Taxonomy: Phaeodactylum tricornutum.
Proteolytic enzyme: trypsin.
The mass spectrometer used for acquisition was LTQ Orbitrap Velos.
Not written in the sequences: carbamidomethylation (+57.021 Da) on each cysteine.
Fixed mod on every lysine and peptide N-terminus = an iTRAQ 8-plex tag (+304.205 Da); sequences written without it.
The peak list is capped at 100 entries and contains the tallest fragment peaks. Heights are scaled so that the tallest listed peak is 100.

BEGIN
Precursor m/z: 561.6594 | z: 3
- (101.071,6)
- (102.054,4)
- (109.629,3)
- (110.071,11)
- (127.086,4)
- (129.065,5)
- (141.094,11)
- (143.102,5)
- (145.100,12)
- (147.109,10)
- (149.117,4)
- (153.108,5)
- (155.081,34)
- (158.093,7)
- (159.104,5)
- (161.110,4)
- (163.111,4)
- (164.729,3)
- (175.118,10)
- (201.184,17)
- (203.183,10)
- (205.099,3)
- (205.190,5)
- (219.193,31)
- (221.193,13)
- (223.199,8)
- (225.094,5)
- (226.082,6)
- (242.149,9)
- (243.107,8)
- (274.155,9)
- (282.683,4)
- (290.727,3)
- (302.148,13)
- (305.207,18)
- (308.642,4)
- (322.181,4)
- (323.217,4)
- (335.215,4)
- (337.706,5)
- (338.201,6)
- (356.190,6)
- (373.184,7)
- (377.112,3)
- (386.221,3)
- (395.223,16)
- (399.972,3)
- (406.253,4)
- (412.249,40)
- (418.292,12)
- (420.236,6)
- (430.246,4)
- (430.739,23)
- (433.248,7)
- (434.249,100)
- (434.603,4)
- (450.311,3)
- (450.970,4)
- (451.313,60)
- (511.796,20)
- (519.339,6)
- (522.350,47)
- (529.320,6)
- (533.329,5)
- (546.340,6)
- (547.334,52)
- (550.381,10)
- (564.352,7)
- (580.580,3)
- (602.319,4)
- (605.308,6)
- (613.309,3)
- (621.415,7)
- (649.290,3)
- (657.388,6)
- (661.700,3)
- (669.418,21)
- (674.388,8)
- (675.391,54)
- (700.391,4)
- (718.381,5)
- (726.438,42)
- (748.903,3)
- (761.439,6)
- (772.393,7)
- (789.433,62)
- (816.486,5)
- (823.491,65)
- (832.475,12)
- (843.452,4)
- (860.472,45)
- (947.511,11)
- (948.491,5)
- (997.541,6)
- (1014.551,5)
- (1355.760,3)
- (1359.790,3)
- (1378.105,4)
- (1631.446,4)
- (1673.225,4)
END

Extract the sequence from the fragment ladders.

The precursor appears at m/z 561.6594 with charge 3+; its neutral mass is 1681.956 Da.

y ladder, read from the C-terminal end, beginning with water plus a proton (19.018):
y1 451.313: +432.295 = K(+304.21)
y2 522.350: +71.037 = A
y3 669.418: +147.068 = F
y4 726.438: +57.020 = G
y5 823.491: +97.053 = P
Delta (MH+ - last y): 859.47 = an open gap

b series from the N-terminal end, starting value H+ (1.007):
b1 434.249: +433.242 = E with the terminal +304.21
b2 547.334: +113.085 = L/I
b3 675.391: +128.057 = Q
b4 789.433: +114.042 = N
b5 860.472: +71.039 = A
b7 1014.551: +154.079 = maybe G + P; order not shown
Gap from the last b ion to MH+ - H2O: 650.40 = an open gap

The spectrum matches ELQNAPGFAK, whose calculated mass is 1681.961 Da. Caveat: nothing in these steps tells L from I.

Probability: 99%
Annotation:
101.071 → Imm-Q
102.054 → Imm-E
127.086 → int(PG-CO)
155.081 → int(PG)
242.149 → int(LQ)
243.107 → int(QN)
302.148 → int(PGF)
305.207 → whole tag
335.215 → y3++
356.190 → int(LQN)
373.184 → int(APGF)
406.253 → a1+
412.249 → y5++
434.249 → b1+
451.313 → y1+
519.339 → a2+
522.350 → y2+
529.320 → b2-H2O+
547.334 → b2+
669.418 → y3+
675.391 → b3+
726.438 → y4+
761.439 → a4+
789.433 → b4+
823.491 → y5+
832.475 → a5+
860.472 → b5+
1014.551 → b7+